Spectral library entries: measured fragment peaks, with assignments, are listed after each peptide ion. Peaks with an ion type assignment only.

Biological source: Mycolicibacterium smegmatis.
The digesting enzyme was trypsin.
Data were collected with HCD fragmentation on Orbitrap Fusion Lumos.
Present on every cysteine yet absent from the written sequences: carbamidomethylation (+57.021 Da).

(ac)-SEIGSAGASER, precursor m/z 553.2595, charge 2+
    130.0492 <19> = b1
    175.1180 <7> = y1
    241.0806 <54> = b2-H2O
    259.0911 <12> = b2
    330.1558 <4> = y7-H2O++
    344.1793 <10> = a3
    372.1752 <14> = b3
    391.1924 <7> = y3
    429.1961 <11> = b4
    462.2307 <4> = y4
    498.2166 <6> = b5-H2O
    519.2495 <31> = y5
    590.2861 <18> = y6
    677.3181 <24> = y7
    716.3290 <12> = y8-H2O
    734.3394 <100> = y8
    847.4239 <8> = y9
Estimated probability: 99%

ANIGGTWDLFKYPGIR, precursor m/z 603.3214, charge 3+
    159.0909 <12> = imm. W
    169.0597 <26> = b2-NH3
    175.1181 <5> = y1
    186.0863 <67> = b2
    216.0967 <9> = int GGT
    339.1650 <8> = b4-NH3
    442.2761 <32> = y4
    554.8088 <8> = y9++
    605.3375 <39> = y5
    647.8474 <10> = y10++
    648.3508 <12> = y10++ 13C
    726.8812 <19> = y12++
    727.3817 <20> = y12++ 13C
    733.4322 <23> = y6
    755.3919 <100> = y13++
    811.9333 <40> = y14++
    880.4987 <33> = y7
    993.5862 <13> = y8
    1108.6066 <17> = y9
Estimated probability: 99%

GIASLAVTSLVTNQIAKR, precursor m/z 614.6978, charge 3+
    159.0753 <9> = int AS
    171.1119 <49> = b2
    173.1275 <11> = int SL-CO
    175.1180 <11> = y1
    201.1222 <9> = int SL
    242.1492 <14> = b3
    254.1484 <18> = int IAS-H2O
    272.1588 <17> = int IAS
    311.1699 <14> = b4-H2O
    329.1787 <9> = b4
    343.1956 <21> = int ASLA
    371.2277 <8> = int SLAV
    374.2487 <14> = y3
    424.2529 <10> = b5-H2O
    487.3284 <8> = y4
    521.8177 <12> = y9++
    565.3353 <15> = y10++
    665.3923 <32> = y12++
    665.8945 <40> = y12++ 13C
    700.9110 <100> = y13++
    729.4329 <14> = y6
    757.4507 <26> = y14++
    800.9688 <47> = y15++
    830.4797 <60> = y7
    836.4870 <82> = y16++
    929.5461 <52> = y8
    1042.6270 <9> = y9
    1129.6656 <24> = y10
    1230.7080 <31> = y11
Estimated probability: 99%